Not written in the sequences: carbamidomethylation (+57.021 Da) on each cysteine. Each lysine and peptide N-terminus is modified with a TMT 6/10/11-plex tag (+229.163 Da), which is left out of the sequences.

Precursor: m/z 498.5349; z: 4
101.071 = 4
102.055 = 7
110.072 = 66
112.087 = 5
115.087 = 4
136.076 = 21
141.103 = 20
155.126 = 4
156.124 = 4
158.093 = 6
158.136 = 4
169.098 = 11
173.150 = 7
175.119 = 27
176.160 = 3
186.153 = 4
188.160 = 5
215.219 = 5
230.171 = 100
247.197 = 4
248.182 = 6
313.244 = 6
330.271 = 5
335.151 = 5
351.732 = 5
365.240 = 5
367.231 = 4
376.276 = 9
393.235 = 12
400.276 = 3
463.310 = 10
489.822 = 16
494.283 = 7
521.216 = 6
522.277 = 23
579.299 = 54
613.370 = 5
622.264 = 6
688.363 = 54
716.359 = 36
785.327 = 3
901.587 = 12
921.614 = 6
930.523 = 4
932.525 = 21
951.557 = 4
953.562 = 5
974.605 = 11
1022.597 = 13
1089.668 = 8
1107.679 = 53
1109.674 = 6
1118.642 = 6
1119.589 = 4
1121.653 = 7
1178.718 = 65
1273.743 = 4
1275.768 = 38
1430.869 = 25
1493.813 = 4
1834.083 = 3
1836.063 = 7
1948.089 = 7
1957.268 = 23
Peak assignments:
cleaved tag	230.17
Imm-H	110.07
y7	1178.72
a4	688.36
b3	579.30
y6	1107.68
y8	1275.77
b4	716.36
b2	522.28
Imm-Y	136.08
internal PA-CO	141.10
y5^2+	489.82
b1	393.24
internal PA	169.10
y2	463.31
y1	376.28
y6-H2O	1089.67
parent-NH3^4+	494.28
Imm-E	102.06
y4	921.61
a1	365.24
Top candidate: YEGHPAEGTKSK - 0.99
Chemical formula: C80[13C]12H146N19[15N]3O26 | Calculated monoisotopic mass: 1990.1092 Da | Explained intensity: 67% | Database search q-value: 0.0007 | Residues the ladder does not order: T9-K10

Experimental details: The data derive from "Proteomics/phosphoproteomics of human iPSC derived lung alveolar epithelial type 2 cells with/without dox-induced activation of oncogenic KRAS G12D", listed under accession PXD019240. The analysed material came from Homo sapiens. Conditions of this sample: strain: iPSC line with NKX2-1 GFP and SFTPC tdTomato reporters; material: iPSC-derived alveolar epithelial type 2 cells; genotype: doxycycline-inducible KRAS G12D in AAVS1; extract: whole proteome; tmt mix: doxycycline vs vehicle. Cleavage enzyme: trypsin. Instrument = Q Exactive HF-X. Fragment peaks have been charge-reduced to 1+ wherever their charge could be determined.